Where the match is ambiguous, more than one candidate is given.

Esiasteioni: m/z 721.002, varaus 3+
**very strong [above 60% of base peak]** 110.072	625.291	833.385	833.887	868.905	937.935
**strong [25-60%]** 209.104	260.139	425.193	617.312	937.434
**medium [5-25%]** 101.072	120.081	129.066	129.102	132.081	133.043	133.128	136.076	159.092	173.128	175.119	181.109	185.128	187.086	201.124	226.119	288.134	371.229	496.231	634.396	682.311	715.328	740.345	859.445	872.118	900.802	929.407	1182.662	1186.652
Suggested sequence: TWHAWMDNIREWC(cam)ISR
Assignment confidence: 0.90
Molecular formula: C96H137N29O25S2 | Calculated mass: 2159.9782 Da | From protein: Valine--tRNA ligase (VARS1, P26640) | Protein's organism: Homo sapiens
What each peak is:
  110.072 imm(H)
  133.043 imm(C(cam))
  159.092 imm(W)
  173.128 IS-CO internal
  175.119 y(1)
  181.109 HA-CO internal
  201.124 IS internal
  209.104 HA internal
  260.139 a(2)
  288.134 b(2)
  425.193 b(3)
  496.231 b(4)
  617.312 y(9)(2+)
  625.291 y(14)(3+)
  682.311 b(5)
  715.328 parent-NH3(3+)
  740.345 y(11)(2+)
  833.385 y(12)(2+)
  833.887 y(12)(2+) M+1
  868.905 y(13)(2+)
  937.434 y(14)(2+)
  937.935 y(14)(2+) M+1

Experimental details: The material is from Homo sapiens. Enzymatic digestion was performed using trypsin. Fragmentation technique: HCD.